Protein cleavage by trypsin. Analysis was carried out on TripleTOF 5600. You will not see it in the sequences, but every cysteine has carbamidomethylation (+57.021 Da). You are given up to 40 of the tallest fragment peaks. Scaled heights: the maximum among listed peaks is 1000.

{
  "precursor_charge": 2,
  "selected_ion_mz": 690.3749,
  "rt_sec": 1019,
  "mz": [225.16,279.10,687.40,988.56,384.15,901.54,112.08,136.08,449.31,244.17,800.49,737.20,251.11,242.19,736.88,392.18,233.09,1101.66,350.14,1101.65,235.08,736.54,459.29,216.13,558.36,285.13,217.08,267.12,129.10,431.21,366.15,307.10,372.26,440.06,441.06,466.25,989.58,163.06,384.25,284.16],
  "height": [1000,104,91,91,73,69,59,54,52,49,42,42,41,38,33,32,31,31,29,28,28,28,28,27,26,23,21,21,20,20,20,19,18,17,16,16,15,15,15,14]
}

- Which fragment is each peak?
  y1-H2O	129.10
imm(Y)	136.08
y2	244.17
a2	251.11
b2	279.10
y3	372.26
b3	392.18
internal STIE	431.21
y4	459.29
y5	558.36
y6	687.40
y7	800.49
y8	901.54
y9	988.56
y10	1101.65

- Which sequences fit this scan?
  - YDLSTIEVSKPK [99%]

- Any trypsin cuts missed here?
  No site was missed.

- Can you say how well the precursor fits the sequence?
  The calculated value is m/z 690.3745, and the resulting error is +0.6 ppm.